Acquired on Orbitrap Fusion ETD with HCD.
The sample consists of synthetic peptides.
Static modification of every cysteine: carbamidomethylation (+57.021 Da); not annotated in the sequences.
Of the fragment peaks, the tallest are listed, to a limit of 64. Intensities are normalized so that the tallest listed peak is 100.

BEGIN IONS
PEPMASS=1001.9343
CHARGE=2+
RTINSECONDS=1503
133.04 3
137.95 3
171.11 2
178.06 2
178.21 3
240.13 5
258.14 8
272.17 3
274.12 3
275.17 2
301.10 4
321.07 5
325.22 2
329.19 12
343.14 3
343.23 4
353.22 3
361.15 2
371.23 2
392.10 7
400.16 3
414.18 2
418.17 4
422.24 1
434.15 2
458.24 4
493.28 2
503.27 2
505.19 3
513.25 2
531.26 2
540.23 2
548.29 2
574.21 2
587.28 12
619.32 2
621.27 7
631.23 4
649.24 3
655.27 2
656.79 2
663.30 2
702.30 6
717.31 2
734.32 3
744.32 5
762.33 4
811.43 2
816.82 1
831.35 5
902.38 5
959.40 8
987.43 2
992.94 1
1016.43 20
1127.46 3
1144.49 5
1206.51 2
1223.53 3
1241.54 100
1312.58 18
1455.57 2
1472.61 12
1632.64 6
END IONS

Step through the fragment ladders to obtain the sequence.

The neutral mass of the precursor (m/z 1001.9343, 2+) is 2001.854 Da.

y-ion ladder, read starting at the C-terminus, from H2O plus a proton (19.018):
y2 272.17: +253.15 = possibly P + R
y3 329.19: +57.02 = G
y4 458.24: +129.05 = E
y5 587.28: +129.04 = E
y6 702.30: +115.02 = D
y7 831.35: +129.05 = E
y8 902.38: +71.03 = A
y9 959.40: +57.02 = G
y10 1016.43: +57.03 = G
y11 1144.49: +128.06 = Q
y12 1241.54: +97.05 = P
y13 1312.58: +71.04 = A
y14 1472.61: +160.03 = C(+57.02)
y15 1632.64: +160.03 = C(+57.02)
Mass difference, last y ion to MH+: 370.22 = a stretch of undetermined residues

b ions, from the N-terminus, starting at a proton (1.007):
b2 171.11: +170.10 = possibly A + V, or G + L/I
b3 258.14: +87.03 = S
b4 371.23: +113.09 = L/I
b5 531.26: +160.03 = C(+57.02)
b7 762.33: +231.07 = possibly A + C(+57.02)
b9 987.43: +225.10 = possibly P + Q

Putting the steps together: [gap 170.10]SLCCAPQGGAEDEEG[gap 253.15]. This is not a full sequence. Any L could be I.

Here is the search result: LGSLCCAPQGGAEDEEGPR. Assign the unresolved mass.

LG weighs 170.106, for the gap of 170.10.
PR weighs 253.154, for the gap of 253.15.
Calculated mass 2001.852 Da; observed 2001.854 Da.

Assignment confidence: 99%
Annotation:
272.17	y2
329.19	y3
458.24	y4
587.28	y5
702.30	y6
831.35	y7
902.38	y8
959.40	y9
1016.43	y10
1144.49	y11
1241.54	y12
621.27	y12++
1312.58	y13
656.79	y13++
1472.61	y14
1632.64	y15
816.82	y15++
171.11	b2
258.14	b3
371.23	b4
531.26	b5
762.33	b7
987.43	b9
1127.46	y11-NH3
1223.53	y12-H2O
1455.57	y14-NH3
240.13	b3-H2O
353.22	b4-H2O
513.25	b5-H2O
744.32	b7-H2O
343.23	a4
503.27	a5
734.32	a7
992.94	precursor-H2O++
274.12	int. LC
321.07	int. CC
343.14	int. SLC-H2O
361.15	int. SLC
392.10	int. CCA
418.17	int. GSLC
434.15	int. LCC
505.19	int. LCCA
133.04	imm C(cam)